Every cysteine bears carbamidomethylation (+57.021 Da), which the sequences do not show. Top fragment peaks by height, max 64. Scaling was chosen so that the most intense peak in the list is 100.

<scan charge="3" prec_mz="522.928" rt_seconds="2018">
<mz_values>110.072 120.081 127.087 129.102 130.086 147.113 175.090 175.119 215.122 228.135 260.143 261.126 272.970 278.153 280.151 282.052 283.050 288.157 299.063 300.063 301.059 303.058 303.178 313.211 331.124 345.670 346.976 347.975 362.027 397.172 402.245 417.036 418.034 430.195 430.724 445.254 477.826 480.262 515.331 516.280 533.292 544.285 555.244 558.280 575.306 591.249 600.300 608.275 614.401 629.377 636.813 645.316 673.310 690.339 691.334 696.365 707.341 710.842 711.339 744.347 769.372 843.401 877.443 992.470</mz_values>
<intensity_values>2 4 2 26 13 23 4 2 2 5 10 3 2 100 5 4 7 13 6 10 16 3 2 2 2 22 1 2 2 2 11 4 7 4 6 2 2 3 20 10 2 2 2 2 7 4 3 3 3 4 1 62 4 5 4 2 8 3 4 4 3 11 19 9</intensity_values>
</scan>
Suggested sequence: RRFDDAVVQSDMK, very high, 99%
PTMs: none | Molecular formula: C65H107N21O22S | Cleavages seen: 8 of 12 | Protein match: Heat shock cognate 71 kDa protein (HSPA8, P11142) | Protein positions: 76-88
Matched peaks: {"120.081": "imm(F)", "129.102": "y1-H2O", "130.086": "y1-NH3", "147.113": "y1", "228.135": "internal VQ", "260.143": "y2-H2O", "261.126": "y2-NH3", "278.153": "y2", "288.157": "b4++", "313.211": "b2", "331.124": "internal QSD", "345.670": "b5++", "430.195": "internal VQSD", "430.724": "b7++", "480.262": "b8++", "544.285": "b9++", "558.280": "b4-NH3", "575.306": "b4", "591.249": "y5-NH3", "608.275": "y5", "636.813": "b11-NH3++", "645.316": "b11++", "673.310": "b5-NH3", "690.339": "b5", "707.341": "y6", "710.842": "b12++", "711.339": "b12++ isotope", "744.347": "b6-NH3", "843.401": "b7-NH3", "877.443": "y8", "992.470": "y9"}

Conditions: The sample under study is from Homo sapiens. Tandem mass spectra were obtained by HCD.